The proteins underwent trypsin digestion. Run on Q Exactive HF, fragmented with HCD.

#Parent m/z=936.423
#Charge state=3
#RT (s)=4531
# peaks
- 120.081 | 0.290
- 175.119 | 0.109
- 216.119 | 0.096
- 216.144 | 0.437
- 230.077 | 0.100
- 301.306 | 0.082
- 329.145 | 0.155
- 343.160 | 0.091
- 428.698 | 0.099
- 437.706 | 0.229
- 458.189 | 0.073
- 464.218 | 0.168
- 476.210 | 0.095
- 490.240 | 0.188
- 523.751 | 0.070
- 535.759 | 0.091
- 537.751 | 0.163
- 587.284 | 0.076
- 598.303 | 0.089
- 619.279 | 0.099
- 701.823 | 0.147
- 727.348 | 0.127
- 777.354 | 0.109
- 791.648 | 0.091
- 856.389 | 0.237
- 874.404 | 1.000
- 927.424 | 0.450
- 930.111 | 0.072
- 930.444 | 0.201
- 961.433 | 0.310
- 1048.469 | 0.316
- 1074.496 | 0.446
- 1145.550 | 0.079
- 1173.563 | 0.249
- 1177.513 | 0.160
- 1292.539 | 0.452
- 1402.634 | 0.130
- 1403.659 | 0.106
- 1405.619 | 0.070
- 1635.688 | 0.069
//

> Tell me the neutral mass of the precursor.
M = (m/z − 1.00728) × 3 = 2806.247 Da.

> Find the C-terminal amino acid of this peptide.
It is arginine (R).

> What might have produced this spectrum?
ANNRAAEEAFVNDIDESSPGTEWER
Reliability: very high

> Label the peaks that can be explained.
- y1, 175.119
- y3, 490.240
- y4, 619.279
- y6, 777.354
- y7, 874.404
- y7^2, 437.706
- y8, 961.433
- y9, 1048.469
- y10, 1177.513
- y11, 1292.539
- y12, 1405.619
- b6, 598.303
- b7, 727.348
- b8, 856.389
- b8^2, 428.698
- b9, 927.424
- b9^2, 464.218
- b10, 1074.496
- b10^2, 537.751
- b11, 1173.563
- b11^2, 587.284
- b13, 1402.634
- b13^2, 701.823
- internal-ND, 230.077
- internal-VND, 329.145
- internal-NDI, 343.160
- internal-NDID, 458.189
- internal-FVND, 476.210
- immonium F, 120.081

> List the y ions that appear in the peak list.
y1, y3, y4, y6, y7, y8, y9, y10, y11 and y12.

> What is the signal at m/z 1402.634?
The ion b13 gives the peak at m/z 1402.634; it corresponds to the first 13 residues (ANNRAAEEAFVND), charge 1+.

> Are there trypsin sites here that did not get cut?
missed=1; after R4.

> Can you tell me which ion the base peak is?
mz=874.404; ion=y7; description=the last 7 residues (PGTEWER), charge 1+